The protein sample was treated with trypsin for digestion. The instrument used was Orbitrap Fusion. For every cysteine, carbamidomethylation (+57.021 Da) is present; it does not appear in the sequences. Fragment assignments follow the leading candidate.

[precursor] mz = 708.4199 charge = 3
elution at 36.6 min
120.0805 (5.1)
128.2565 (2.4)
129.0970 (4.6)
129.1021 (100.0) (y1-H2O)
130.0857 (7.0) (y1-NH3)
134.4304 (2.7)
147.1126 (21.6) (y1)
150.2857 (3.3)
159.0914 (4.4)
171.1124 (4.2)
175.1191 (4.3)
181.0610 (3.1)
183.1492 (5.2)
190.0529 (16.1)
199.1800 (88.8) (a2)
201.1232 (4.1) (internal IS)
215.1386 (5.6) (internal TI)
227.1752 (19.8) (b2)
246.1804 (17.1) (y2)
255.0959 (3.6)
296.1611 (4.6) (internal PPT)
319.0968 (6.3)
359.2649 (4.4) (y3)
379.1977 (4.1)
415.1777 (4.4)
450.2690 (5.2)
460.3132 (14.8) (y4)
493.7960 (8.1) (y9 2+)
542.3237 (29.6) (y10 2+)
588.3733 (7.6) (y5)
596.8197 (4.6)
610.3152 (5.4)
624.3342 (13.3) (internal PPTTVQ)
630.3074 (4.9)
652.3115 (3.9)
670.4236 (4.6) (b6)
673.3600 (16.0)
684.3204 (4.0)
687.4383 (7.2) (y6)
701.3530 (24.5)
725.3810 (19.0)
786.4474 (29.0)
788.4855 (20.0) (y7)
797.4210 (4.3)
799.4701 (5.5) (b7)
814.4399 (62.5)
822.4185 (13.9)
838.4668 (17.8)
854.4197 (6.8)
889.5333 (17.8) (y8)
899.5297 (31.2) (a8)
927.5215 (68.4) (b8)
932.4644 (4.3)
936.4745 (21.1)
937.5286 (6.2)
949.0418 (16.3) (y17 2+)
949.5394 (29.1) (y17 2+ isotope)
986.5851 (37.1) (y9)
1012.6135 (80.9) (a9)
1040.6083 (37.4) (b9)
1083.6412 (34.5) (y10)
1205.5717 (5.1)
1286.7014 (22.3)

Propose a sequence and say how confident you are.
{"LISSLREQLPPTTVQTIVK": "confident"}